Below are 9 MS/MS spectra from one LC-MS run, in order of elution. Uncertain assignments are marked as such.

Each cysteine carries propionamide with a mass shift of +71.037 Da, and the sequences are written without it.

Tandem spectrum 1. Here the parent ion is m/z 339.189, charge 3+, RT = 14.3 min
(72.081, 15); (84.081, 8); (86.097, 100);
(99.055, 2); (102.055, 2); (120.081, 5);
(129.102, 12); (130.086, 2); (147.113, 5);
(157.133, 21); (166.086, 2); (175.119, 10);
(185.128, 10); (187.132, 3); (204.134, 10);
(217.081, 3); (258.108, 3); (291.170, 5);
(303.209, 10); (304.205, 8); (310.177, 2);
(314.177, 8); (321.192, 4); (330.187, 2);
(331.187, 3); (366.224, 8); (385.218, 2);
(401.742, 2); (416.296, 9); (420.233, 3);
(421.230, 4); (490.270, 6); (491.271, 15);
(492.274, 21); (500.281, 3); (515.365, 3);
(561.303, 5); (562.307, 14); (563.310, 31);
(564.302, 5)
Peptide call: GSS(-h2o)ASEVLKR, 35%; or GS(-h2o)SASEVLKR, 35%
Localization is not certain.
Identified fragments for the first candidate: y1 = 175.119, y2 = 303.209, y3 = 416.296, y4 = 515.365, y6++ = 366.224, y7++ = 401.742, y8+++ = 291.170, int SE = 217.081, Imm-V = 72.081, Imm-K-NH3 = 84.081, Imm-L/I = 86.097, Imm-E = 102.055

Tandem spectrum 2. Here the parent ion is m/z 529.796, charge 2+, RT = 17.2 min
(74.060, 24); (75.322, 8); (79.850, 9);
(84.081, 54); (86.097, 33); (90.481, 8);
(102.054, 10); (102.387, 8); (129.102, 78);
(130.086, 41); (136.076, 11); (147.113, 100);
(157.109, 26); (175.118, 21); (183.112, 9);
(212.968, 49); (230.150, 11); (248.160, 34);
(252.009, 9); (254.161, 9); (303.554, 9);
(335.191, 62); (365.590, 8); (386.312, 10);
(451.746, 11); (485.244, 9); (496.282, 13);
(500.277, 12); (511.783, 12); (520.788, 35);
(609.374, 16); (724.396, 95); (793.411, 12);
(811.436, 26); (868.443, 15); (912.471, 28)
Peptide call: RPE(me)VLDSTK, 85%
Identified fragments: y1 = 147.113, y2 = 248.160, y3 = 335.191, y8++ = 451.746, b2 = 254.161, b4 = 496.282, b5 = 609.374, b6 = 724.396, b7 = 811.436, b8 = 912.471, y1-H2O = 129.102, y1-NH3 = 130.086, y2-H2O = 230.150, b7-H2O = 793.411, p-H2O++ = 520.788, Imm-T = 74.060, Imm-K-NH3 = 84.081, Imm-L/I = 86.097

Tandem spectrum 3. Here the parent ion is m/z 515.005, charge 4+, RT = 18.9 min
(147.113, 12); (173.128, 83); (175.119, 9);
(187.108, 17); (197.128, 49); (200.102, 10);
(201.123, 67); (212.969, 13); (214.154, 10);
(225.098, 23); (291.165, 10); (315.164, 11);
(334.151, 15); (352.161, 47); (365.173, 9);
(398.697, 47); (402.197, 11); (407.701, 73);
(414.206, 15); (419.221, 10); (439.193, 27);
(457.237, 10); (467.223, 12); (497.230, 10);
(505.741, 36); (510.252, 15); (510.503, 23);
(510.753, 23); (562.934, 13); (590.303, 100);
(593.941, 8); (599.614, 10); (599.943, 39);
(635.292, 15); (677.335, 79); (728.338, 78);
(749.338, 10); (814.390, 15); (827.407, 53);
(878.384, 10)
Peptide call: QIQDSEHIKVENSEQGSK selected as M+1, 90%
Identified fragments: y1 = 147.113, y3 = 291.165, y4 = 419.221, y6 = 635.292, y7 = 749.338, y8 = 878.384, y15+++ = 562.934, y4-NH3 = 402.197, b4-H2O = 467.223, a2 = 214.154, p-H2O++++ = 510.252, p-H2O++++ 13C = 510.503, p-H2O++++ 13C2 = 510.753

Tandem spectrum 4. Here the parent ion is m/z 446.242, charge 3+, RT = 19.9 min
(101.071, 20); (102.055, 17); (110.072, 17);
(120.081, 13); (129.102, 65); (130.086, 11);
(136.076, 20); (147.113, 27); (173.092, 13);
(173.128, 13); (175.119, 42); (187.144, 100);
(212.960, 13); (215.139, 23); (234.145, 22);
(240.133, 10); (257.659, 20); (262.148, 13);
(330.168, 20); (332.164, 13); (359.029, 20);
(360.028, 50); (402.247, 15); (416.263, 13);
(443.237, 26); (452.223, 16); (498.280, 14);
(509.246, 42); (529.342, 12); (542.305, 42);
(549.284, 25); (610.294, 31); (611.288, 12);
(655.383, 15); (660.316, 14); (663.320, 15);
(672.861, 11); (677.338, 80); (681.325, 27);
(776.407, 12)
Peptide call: ARNTVIATGGYGR selected as M+1, 99%
Identified fragments: y1 = 175.119, y4 = 452.223, y5 = 509.246, y6 = 610.294, y7 = 681.325, b4 = 443.237, b5 = 542.305, b6 = 655.383, y7-H2O = 663.320, y7-H2O++ = 332.164, y8-H2O = 776.407, Imm-Y = 136.076

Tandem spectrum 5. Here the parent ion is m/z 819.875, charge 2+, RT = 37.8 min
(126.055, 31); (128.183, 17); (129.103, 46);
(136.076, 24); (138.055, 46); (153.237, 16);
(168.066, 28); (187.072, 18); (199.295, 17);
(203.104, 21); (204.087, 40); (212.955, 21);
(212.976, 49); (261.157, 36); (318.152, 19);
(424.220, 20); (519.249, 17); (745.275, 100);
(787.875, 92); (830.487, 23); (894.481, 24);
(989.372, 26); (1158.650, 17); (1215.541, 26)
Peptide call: (fo)-SEDRNDPM(ox)LLYNK, 30%
Identified fragments: y2 = 261.157, y3 = 424.220, y7 = 894.481, b6 = 745.275, b8 = 989.372, b10 = 1215.541, y1-H2O = 129.103, y7-CH4SO = 830.487, Imm-Y = 136.076

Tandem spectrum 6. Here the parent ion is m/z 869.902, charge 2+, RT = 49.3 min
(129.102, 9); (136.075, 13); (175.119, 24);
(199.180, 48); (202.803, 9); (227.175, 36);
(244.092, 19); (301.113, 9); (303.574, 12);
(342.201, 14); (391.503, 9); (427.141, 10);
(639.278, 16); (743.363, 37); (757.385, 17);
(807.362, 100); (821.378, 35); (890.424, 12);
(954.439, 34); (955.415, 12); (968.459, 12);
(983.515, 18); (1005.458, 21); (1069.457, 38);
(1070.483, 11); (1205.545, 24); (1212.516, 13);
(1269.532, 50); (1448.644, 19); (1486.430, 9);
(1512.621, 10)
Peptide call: ILDQGE(me)DFPASEM(ox)TR, 90%
Identified fragments: y1 = 175.119, y5 = 639.278, y7 = 807.362, y8 = 954.439, y9 = 1069.457, y10 = 1212.516, y11 = 1269.532, y13 = 1512.621, b2 = 227.175, b3 = 342.201, y7-CH4SO = 743.363, y9-CH4SO = 1005.458, y11-CH4SO = 1205.545, a2 = 199.180, int DQ = 244.092, int DQG = 301.113

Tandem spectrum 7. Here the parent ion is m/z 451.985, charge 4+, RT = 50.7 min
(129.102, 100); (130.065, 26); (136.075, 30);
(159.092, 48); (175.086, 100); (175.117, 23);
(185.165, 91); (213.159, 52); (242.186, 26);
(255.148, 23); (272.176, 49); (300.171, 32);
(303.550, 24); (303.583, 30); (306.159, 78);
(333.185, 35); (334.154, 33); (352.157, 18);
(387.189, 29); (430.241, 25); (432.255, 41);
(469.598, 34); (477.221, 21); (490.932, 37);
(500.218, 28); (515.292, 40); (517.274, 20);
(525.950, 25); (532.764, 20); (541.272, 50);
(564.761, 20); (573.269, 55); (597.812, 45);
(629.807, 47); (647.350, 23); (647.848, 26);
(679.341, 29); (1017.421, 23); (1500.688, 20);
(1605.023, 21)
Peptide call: FWLVIKEDGHM(ox)VTGR selected as M+1, 98%
Identified fragments: y1 = 175.117, y3 = 333.185, y4 = 432.255, y7++ = 387.189, y10++ = 573.269, y11++ = 629.807, y12++ = 679.341, y13+++ = 490.932, b2 = 334.154, y5-CH4SO = 515.292, y9-H2O++ = 500.218, y10-CH4SO++ = 541.272, y10-NH3++ = 564.761, y11-CH4SO++ = 597.812, y12-CH4SO++ = 647.350, a2 = 306.159, Imm-W = 159.092, y12-CH4SO++ 13C = 647.848

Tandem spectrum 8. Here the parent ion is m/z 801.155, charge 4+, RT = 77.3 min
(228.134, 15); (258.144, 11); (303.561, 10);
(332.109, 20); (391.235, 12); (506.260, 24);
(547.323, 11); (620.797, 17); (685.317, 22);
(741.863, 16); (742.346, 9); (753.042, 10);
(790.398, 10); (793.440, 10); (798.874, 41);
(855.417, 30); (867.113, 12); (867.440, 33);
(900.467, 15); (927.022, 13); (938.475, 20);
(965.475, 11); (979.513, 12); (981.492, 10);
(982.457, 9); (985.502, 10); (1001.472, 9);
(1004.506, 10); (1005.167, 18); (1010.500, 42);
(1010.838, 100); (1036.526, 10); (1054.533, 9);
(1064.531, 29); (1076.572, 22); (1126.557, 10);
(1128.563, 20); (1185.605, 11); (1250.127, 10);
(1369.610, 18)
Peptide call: GISEDVTELKGTFLINLEGGDIREESSYK selected as M+2, 99%
Identified fragments: y8++ = 506.260, y9 = 1126.557, y11++ = 620.797, y12 = 1369.610, y12++ = 685.317, y13++ = 741.863, y14++ = 798.874, y15++ = 855.417, y17++ = 985.502, y19++ = 1064.531, y20++ = 1128.563, y23+++ = 867.113, y25+++ = 938.475, y26+++ = 981.492, y27+++ = 1010.500, b3 = 258.144, b10-H2O = 1054.533, b15-H2O++ = 793.440, int IN = 228.134, int SED = 332.109, y23+++ 13C = 867.440, y27+++ 13C = 1010.838

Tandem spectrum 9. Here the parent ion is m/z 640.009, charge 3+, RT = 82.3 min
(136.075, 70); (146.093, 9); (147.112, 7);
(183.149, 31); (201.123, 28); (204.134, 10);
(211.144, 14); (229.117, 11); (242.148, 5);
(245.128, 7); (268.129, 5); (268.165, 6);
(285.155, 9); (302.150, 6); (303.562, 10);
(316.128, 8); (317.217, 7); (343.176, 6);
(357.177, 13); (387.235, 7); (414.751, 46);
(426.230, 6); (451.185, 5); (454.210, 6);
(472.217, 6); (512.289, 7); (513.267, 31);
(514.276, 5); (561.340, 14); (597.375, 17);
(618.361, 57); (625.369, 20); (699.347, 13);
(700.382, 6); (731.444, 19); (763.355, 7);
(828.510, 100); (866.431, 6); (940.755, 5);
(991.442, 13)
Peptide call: DIQK(fo)WEYVPLGPFLGK, 85%
Identified fragments: y1 = 147.112, y2 = 204.134, y3 = 317.217, y5 = 561.340, y6 = 618.361, y7 = 731.444, y8++ = 414.751, b2 = 229.117, b3 = 357.177, b4 = 513.267, b5 = 699.347, b7 = 991.442, a2 = 201.123, int PL-CO = 183.149, int PL = 211.144, int IQ = 242.148, int PF = 245.128, int PLG = 268.165, int QK(fo) = 285.155, int GPF = 302.150, int WE = 316.128, int K(fo)W = 343.176, int K(fo)WE-H2O = 454.210, int K(fo)WE = 472.217, int PLGPF = 512.289, int PLGPFL = 625.369, Imm-Y = 136.075

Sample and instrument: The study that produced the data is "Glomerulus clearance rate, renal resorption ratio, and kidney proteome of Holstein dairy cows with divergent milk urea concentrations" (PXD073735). Origin (species): Bos taurus. Sample conditions: strain: German Holstein; material: kidney cortex and medulla; medium: total mixed ration, 15% crude protein. Digestion was done with trypsin. Which instrument? Q Exactive HF.